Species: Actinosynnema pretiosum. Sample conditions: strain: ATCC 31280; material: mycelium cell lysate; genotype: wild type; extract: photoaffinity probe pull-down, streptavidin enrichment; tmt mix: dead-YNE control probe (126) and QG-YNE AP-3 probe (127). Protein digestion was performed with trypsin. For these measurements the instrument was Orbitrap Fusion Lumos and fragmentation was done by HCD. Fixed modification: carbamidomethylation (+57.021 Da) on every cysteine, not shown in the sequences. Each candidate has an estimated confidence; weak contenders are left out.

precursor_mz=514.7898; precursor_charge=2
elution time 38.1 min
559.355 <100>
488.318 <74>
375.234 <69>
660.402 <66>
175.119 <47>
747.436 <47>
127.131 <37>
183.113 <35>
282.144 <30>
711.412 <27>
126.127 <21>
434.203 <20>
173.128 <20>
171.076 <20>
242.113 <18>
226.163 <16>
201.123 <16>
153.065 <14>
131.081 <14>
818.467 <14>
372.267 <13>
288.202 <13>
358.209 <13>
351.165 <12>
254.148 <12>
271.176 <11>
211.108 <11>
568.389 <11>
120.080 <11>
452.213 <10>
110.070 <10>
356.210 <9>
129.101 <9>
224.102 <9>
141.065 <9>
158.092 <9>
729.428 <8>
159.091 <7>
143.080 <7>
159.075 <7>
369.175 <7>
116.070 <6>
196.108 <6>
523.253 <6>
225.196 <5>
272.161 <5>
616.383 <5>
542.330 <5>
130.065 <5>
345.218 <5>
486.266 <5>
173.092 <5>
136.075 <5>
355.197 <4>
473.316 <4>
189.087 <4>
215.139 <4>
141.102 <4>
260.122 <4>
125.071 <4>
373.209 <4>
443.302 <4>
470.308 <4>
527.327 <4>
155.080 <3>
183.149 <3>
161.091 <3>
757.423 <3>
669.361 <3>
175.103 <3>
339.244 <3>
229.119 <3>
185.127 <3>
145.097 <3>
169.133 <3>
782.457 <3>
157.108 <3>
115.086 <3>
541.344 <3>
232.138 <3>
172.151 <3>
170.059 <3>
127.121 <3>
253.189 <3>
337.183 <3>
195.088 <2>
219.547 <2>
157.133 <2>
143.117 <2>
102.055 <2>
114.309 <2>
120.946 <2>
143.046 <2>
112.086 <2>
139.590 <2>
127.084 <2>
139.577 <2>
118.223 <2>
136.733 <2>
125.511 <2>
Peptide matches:
1. (-17.03)-QVASTALSLR - 0.99
Mods: cyclisation to pyroglutamate on the N-terminus | Formula: C44H77N13O15 | Intensity explained: 67% | Cleavages seen: 8 of 9 | Precursor neutral mass: 1027.565 Da | Residues whose order the peaks leave open: Q1-V2
Matched peaks: y1 at 175.119; y2 at 288.202; y3 at 375.234; y4 at 488.318; y5 at 559.355; y6 at 660.402; y7 at 747.436; y8 at 818.467; b2 at 211.108; b3 at 282.144; b4 at 369.175; y1-H2O at 157.108; y1-NH3 at 158.092; y2-NH3 at 271.176; y3-NH3 at 358.209; y4-H2O at 470.308; y5-H2O at 541.344; y5-NH3 at 542.330; y7-H2O at 729.428; b4-H2O at 351.165; b5-H2O at 452.213; b6-H2O at 523.253; a2 at 183.113; a3 at 254.148; int(AS-CO) at 131.081; int(AS-H2O) at 141.065; int(TA-CO) at 145.097; int(TA-H2O) at 155.080; int(AL-CO) at 157.133; int(AS) at 159.075; int(ST-CO) at 161.091; int(ST-H2O) at 171.076; int(TA) at 173.092; int(LS-CO) at 173.128; int(AL) at 185.127; int(ST) at 189.087; int(LS) at 201.123; int(AST-H2O) at 242.113; int(AST) at 260.122; int(ALS) at 272.161; int(STAL) at 373.209; imm R-NH3 at 112.086